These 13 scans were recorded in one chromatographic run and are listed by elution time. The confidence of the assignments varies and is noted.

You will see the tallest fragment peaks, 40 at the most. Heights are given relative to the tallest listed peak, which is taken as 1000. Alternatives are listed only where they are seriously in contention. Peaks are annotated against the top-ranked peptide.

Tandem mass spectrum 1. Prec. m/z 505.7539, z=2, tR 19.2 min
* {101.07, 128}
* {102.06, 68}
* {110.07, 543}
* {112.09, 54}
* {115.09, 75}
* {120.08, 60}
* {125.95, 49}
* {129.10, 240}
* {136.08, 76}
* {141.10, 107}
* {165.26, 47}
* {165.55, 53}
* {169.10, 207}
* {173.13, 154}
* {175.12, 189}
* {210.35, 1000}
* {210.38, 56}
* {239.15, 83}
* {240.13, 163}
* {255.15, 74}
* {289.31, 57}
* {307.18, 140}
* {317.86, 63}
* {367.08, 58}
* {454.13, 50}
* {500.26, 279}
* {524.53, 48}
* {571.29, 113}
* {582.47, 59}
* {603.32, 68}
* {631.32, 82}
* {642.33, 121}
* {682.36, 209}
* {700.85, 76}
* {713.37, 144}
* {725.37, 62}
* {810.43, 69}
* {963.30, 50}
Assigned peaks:
- 102.06: a1
- 112.09: imm. R-NH3
- 175.12: y1
- 500.26: y5
- 571.29: y6
- 642.33: y7
- 713.37: y8
- 810.43: y9
Candidate sequences:
#1 [Acetyl]-SAPAAAPGGNR, probability 0.95

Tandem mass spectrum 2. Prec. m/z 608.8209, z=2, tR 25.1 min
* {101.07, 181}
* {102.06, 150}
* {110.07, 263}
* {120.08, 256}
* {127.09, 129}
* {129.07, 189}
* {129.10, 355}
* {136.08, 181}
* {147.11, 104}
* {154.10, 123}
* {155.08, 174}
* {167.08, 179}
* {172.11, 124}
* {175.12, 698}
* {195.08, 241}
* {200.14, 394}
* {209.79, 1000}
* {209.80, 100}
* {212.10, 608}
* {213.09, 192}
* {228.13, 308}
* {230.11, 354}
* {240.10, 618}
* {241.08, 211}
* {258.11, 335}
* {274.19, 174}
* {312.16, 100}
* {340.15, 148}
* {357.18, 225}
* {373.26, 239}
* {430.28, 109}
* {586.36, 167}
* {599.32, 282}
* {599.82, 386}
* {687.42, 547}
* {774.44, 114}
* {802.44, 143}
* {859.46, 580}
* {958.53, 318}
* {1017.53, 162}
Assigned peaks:
- 101.07: a1
- 102.06: imm. E
- 175.12: y1
- 230.11: a2
- 240.10: b2-H2O
- 241.08: b2-NH3
- 258.11: b2
- 274.19: y2
- 340.15: b3-NH3
- 357.18: b3
- 373.26: y3
- 586.36: y5
- 599.32: precursor-H2O^2+
- 599.82: precursor-H2O^2+ 13C
- 687.42: y6
- 802.44: y7
- 859.46: y8
- 958.53: y9
Candidate sequences:
#1 QEVGDTNVVVR selected as M+1, probability 0.90

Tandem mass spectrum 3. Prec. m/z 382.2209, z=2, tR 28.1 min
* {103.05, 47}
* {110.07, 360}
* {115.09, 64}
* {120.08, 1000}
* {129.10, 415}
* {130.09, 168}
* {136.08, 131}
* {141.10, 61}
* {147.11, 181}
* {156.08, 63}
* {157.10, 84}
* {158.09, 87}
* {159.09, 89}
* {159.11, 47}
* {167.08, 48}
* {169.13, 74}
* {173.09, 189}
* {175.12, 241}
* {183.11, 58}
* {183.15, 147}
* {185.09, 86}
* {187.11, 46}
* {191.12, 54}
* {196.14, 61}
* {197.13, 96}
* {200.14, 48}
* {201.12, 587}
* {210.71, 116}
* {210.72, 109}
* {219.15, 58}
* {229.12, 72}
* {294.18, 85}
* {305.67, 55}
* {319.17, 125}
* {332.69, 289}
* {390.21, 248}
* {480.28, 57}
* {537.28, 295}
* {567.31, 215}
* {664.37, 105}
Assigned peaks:
- 120.08: imm. F
- 129.10: y1-H2O
- 130.09: y1-NH3
- 147.11: y1
- 159.11: a2
- 187.11: b2
- 294.18: y2
- 332.69: y6^2+
- 480.28: y4
- 664.37: y6
Candidate sequences:
#1 VSPSVFK, probability 0.75

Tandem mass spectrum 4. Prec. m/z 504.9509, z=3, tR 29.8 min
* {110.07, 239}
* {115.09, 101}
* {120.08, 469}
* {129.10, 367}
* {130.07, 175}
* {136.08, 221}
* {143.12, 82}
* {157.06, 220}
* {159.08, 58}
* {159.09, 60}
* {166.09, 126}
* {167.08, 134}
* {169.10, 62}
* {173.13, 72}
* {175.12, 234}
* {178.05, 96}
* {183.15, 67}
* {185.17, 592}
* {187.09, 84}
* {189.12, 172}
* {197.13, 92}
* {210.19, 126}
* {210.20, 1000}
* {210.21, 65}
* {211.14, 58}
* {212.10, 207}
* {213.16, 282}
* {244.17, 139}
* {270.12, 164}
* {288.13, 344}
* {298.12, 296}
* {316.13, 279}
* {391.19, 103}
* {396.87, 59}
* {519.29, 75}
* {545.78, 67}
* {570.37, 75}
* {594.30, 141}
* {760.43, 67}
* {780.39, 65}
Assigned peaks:
- 175.12: y1
- 185.17: a2
- 213.16: b2
- 391.19: y3
- 519.29: y4
- 545.78: y9^2+
- 594.30: y10^2+
- 760.43: y6
Candidate sequences:
#1 LVLPNSEQLKSER, probability 0.98

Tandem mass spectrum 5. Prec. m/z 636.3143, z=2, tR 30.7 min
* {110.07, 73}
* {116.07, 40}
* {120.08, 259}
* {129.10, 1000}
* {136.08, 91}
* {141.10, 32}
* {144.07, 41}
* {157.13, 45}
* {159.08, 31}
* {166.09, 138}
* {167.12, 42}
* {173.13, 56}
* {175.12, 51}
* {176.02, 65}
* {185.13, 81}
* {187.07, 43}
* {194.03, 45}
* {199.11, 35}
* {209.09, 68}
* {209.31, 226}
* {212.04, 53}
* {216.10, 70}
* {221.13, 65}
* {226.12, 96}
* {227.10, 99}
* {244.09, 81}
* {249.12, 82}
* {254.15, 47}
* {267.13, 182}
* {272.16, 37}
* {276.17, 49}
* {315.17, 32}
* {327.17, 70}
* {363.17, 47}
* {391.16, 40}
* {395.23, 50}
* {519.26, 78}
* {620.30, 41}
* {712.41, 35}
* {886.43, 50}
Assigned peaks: no ion series assigned
Candidate sequences: no peptide assigned

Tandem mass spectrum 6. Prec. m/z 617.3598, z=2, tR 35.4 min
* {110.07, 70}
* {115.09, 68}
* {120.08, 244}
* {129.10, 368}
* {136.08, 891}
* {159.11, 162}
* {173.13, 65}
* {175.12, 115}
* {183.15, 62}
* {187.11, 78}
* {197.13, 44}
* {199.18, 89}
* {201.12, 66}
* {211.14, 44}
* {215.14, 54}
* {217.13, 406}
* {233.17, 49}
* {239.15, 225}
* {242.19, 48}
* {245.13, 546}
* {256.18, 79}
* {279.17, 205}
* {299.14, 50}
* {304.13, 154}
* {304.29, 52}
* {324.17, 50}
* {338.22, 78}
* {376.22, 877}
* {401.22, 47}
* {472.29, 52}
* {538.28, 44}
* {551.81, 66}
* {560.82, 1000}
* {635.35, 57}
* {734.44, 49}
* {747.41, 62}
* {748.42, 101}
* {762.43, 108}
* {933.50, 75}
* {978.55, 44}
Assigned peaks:
- 136.08: imm. Y
- 239.15: b2-NH3
- 256.18: b2
- 338.22: b3-NH3
- 472.29: y4
- 551.81: b9^2+
- 635.35: y5
- 734.44: a6
- 762.43: b6
- 978.55: y8
Candidate sequences:
#1 VRVMLYPSRI, probability 0.80

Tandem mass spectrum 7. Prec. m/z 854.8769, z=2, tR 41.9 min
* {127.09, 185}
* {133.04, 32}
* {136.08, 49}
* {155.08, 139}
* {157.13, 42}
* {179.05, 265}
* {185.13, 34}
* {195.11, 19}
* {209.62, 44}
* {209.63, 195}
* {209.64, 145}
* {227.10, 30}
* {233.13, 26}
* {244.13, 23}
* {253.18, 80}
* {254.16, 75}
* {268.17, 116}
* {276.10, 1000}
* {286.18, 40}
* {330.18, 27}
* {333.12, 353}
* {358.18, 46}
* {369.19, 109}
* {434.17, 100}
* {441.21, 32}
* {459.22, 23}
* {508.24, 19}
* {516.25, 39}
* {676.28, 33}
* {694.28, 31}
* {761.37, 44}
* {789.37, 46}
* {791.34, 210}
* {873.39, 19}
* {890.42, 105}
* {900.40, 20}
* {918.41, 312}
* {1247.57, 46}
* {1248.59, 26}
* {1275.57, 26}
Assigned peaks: no ion series assigned
Candidate sequences: unidentified

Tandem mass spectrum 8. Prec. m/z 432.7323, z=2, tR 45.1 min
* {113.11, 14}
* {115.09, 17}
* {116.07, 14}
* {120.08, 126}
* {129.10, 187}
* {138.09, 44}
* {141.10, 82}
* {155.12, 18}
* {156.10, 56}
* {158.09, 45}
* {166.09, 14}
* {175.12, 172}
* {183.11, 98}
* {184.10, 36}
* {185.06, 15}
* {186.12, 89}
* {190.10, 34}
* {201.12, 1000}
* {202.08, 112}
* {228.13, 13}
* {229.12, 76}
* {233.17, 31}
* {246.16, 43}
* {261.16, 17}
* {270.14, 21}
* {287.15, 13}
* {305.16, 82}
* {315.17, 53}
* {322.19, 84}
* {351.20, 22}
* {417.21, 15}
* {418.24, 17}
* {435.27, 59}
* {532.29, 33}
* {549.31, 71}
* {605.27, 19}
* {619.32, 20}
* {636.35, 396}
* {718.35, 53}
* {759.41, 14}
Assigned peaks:
- 120.08: imm. F
- 158.09: y1-NH3
- 175.12: y1
- 201.12: a2
- 202.08: int. SN
- 228.13: int. NL
- 229.12: b2
- 233.17: int. LF-CO
- 261.16: int. LF
- 305.16: y2-NH3
- 315.17: int. LSN
- 322.19: y2
- 418.24: y3-NH3
- 435.27: y3
- 532.29: y4-NH3
- 549.31: y4
- 619.32: y5-NH3
- 636.35: y5
Candidate sequences:
#1 DLSNLFR, probability 0.90

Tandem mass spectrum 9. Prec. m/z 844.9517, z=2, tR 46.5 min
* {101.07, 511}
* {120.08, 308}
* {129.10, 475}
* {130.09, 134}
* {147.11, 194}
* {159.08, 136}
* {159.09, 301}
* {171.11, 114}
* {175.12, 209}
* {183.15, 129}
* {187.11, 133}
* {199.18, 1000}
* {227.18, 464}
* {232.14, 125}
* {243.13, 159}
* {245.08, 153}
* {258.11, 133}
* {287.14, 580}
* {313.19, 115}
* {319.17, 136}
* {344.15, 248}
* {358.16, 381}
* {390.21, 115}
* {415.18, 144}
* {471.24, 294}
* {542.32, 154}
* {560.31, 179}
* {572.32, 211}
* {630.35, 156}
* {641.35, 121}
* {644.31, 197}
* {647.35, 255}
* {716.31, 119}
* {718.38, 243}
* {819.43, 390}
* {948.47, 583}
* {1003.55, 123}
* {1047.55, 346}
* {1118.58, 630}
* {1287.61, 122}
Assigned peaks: no ion series assigned
Candidate sequences: unidentified
A peptide near this m/z would explain some peaks: LLEDVAVETASGLASGR (2+), giving y1 175.12, b2 227.18, y2 232.14, y3 319.17, y4 390.21, b4 471.24, y6 560.31, b6 641.35, y7 647.35, y8 718.38, y9 819.43, y10 948.47, y11 1047.55, y12 1118.58

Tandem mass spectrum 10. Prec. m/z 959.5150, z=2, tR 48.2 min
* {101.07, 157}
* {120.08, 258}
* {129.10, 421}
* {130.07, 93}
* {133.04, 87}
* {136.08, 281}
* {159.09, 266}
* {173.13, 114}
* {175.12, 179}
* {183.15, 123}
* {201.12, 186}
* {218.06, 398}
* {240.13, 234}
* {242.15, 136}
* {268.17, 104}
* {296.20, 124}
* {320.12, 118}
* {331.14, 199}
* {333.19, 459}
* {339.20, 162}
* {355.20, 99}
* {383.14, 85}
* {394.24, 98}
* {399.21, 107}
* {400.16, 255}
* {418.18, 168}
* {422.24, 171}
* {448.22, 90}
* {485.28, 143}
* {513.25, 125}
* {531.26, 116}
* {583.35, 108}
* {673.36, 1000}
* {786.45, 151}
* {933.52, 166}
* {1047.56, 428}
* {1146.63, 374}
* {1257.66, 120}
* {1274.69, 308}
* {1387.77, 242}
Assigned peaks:
- 101.07: imm. Q
- 120.08: imm. F
- 133.04: imm. C(cam)
- 173.13: int. LS-CO
- 175.12: y1
- 201.12: int. LS
- 218.06: b2
- 242.15: int. LQ
- 331.14: b3
- 333.19: y3
- 400.16: b4-H2O
- 418.18: b4
- 448.22: y4
- 513.25: b5-H2O
- 531.26: b5
- 673.36: y6
- 786.45: y7
- 933.52: y8
- 1047.56: y9
- 1146.63: y10
- 1257.66: y11-NH3
- 1274.69: y11
- 1387.77: y12
Candidate sequences:
#1 GC[Carbamidomethyl]LSLLQVNFIPKDASR, probability 0.99

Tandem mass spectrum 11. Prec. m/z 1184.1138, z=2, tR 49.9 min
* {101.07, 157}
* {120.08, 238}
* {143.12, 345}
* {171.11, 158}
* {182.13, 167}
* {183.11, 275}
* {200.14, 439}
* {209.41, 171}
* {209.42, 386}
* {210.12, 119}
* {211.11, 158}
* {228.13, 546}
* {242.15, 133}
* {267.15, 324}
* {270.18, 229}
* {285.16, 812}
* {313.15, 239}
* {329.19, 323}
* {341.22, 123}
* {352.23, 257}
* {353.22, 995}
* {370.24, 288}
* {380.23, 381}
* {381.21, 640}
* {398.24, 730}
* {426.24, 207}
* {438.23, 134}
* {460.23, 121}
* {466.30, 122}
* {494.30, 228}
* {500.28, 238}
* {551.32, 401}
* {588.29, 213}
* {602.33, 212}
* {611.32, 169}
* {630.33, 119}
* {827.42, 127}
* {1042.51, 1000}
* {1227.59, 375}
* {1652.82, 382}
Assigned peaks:
- 101.07: a1
- 120.08: imm. F
- 143.12: int. GI-CO
- 171.11: int. GI
- 200.14: a2
- 210.12: b2-H2O
- 211.11: b2-NH3
- 228.13: b2
- 267.15: b3-H2O
- 270.18: int. VGI
- 285.16: b3
- 313.15: int. PTN
- 329.19: y3
- 341.22: int. GIIG
- 370.24: a4
- 380.23: b4-H2O
- 381.21: b4-NH3
- 398.24: b4
- 426.24: int. PTNL
- 460.23: y4
- 494.30: b5-NH3
- 551.32: b6-NH3
- 588.29: y5
- 611.32: int. PTNLGQ
- 1042.51: y10
- 1227.59: y12
- 1652.82: y16
Candidate sequences:
#1 QVGIIGFPTNLGQPNSGVQMGPR, probability 0.90

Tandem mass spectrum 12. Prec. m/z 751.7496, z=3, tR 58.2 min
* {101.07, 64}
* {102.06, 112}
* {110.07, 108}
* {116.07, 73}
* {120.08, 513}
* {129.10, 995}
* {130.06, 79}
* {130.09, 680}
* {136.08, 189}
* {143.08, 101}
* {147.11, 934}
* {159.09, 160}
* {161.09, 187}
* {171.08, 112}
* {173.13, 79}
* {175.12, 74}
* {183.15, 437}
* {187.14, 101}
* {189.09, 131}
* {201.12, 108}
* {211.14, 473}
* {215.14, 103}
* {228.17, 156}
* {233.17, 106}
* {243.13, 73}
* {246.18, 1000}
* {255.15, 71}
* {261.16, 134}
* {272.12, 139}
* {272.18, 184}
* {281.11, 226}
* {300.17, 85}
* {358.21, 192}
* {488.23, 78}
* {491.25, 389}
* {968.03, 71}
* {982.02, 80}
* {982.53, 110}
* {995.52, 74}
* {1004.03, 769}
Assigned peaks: no ion series assigned
Candidate sequences: unidentified

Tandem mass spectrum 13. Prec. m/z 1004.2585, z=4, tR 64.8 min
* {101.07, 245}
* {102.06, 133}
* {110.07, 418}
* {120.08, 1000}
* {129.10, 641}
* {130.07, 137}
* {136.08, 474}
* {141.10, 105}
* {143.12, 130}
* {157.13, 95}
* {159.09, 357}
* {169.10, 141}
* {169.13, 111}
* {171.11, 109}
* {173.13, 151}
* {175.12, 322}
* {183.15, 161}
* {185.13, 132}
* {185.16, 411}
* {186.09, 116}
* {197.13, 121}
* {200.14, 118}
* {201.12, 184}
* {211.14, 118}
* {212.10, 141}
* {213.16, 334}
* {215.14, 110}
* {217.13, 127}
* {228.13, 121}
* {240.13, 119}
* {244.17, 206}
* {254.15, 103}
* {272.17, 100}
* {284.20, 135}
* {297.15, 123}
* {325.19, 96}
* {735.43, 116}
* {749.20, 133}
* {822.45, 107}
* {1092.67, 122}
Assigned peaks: no ion series assigned
Candidate sequences: not identified

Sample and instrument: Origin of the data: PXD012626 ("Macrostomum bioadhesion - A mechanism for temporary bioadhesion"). Origin (species): Macrostomum lignano. Recorded for this sample: strain: DV1. Proteolysis was carried out with trypsin. Mass spectrometer Q Exactive, fragmentation HCD.